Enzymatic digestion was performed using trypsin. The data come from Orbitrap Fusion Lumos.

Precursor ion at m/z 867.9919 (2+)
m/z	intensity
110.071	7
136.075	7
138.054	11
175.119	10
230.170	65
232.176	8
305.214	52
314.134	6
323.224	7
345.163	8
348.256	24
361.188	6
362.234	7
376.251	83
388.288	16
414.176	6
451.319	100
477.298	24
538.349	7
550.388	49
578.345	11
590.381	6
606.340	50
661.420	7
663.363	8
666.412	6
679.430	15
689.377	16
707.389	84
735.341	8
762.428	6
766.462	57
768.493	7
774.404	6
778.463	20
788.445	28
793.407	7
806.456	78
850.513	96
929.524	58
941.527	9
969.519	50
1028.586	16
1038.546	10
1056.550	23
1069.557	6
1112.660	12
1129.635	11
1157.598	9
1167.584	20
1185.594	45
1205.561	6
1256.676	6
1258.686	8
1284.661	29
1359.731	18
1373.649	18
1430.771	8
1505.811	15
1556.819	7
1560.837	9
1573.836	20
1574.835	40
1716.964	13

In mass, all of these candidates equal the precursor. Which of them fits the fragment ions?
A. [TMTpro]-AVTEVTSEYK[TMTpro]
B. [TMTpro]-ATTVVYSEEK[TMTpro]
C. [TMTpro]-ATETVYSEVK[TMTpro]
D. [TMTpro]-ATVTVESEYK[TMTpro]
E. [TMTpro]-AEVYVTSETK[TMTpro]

[TMTpro]-ATETVYSEVK[TMTpro], choice C. b and y ions with a match: 4 for A, 7 for B, 18 for C, 6 for D and 4 for E.

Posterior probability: 0.99
Explained peaks: 136.075 imm. Y; 305.214 whole tag; 348.256 a1; 376.251 b1; 451.319 y1; 477.298 b2; 550.388 y2; 578.345 a3; 606.340 b3; 661.420 y3-H2O; 679.430 y3; 689.377 b4-H2O; 707.389 b4; 766.462 y4; 778.463 a5; 788.445 b5-H2O; 806.456 b5; 929.524 y5; 941.527 a6; 969.519 b6; 1028.586 y6; 1038.546 b7-H2O; 1056.550 b7; 1129.635 y7; 1157.598 a8; 1167.584 b8-H2O; 1185.594 b8; 1258.686 y8; 1284.661 b9; 1359.731 y9